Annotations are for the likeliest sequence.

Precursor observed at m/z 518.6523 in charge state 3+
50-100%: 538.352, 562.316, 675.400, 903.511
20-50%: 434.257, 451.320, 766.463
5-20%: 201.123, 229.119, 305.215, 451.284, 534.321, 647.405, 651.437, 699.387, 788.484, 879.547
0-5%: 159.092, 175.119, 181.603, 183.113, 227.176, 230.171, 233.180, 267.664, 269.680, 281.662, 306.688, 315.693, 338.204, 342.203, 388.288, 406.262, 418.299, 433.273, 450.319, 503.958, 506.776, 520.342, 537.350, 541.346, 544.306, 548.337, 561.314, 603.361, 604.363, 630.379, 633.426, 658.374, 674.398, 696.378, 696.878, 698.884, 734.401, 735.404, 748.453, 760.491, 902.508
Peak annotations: y(1) (451.320) | y(2) (538.352) | y(2)^2 (269.680) | y(3) (651.437) | y(4) (766.463) | y(5) (879.547) | b(1) (434.257) | b(2) (562.316) | b(3) (675.400) | b(4) (788.484) | b(5) (903.511) | y(2)-18 (520.342) | y(3)-18 (633.426) | y(4)-18 (748.453) | b(2)-18 (544.306) | b(3)-17 (658.374) | a(1) (406.262) | a(2) (534.321) | a(3) (647.405) | a(4) (760.491) | internal LS-18 (183.113) | internal LS (201.123) | internal IL (227.176) | internal LD (229.119) | internal ILD (342.203) | intact tag (305.215)
Best match: (tmtpro)-EQILDLSK(tmtpro) (confidence 0.99)
PTMs: a TMTpro tag on the N-terminus and a TMTpro tag on K8; Precursor error: +1.9 ppm; Matched intensity: 86%; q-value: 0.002; Order not fixed by the main ion series: none

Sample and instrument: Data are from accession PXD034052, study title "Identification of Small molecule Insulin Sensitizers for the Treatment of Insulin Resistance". Sample species: Mus musculus. The sample: multiplex: pooled TMTpro-16plex channels of mixed experimental conditions. Proteolytic enzyme: trypsin. Setup: Orbitrap Eclipse, HCD.